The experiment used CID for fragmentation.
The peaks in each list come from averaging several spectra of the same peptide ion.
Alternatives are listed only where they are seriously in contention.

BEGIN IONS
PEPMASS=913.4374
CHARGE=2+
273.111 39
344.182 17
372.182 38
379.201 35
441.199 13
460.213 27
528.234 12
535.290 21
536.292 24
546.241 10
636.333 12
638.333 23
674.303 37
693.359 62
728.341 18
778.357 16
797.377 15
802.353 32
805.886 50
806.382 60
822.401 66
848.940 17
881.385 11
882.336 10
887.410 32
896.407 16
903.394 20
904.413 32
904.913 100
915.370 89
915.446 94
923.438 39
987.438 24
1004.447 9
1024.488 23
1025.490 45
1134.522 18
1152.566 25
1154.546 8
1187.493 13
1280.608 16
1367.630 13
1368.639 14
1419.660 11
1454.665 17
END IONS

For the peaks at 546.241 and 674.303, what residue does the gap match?
gap=128.062; residue=glutamine (Q); residue mass=128.059

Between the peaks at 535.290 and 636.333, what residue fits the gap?
It works out to 101.043, which fits threonine (T) (residue mass 101.048).

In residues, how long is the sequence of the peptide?
The peptide is 18 residues long.

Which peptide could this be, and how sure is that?
SQGVSSQQTTEGTGVFGR (confidence 99%)

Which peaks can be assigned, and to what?
273.11  b3
344.18  a4
372.18  b4
379.20  y3
441.20  b5-H2O
528.23  b6-H2O
535.29  y5
546.24  b6
636.33  y6
674.30  b7
693.36  y7
797.38  y16-NH3 2+
802.35  b8
805.89  y16 2+
806.38  y16 2+ isotope
822.40  y8
903.39  b9
904.41  parent-H2O 2+
904.91  parent-NH3 2+
923.44  y9
1004.45  b10
1024.49  y10
1134.52  y11-H2O
1280.61  y12
1367.63  y13
1368.64  y13 isotope
1454.67  y14

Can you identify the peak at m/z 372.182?
Ion: b4. m/z: 372.182. Corresponds to the first 4 residues (SQGV), charge 1+.

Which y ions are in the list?
y3, y5, y6, y7, y8, y9, y10, y12, y13, y14 and y16.

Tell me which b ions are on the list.
b3, b4, b6, b7, b8, b9 and b10.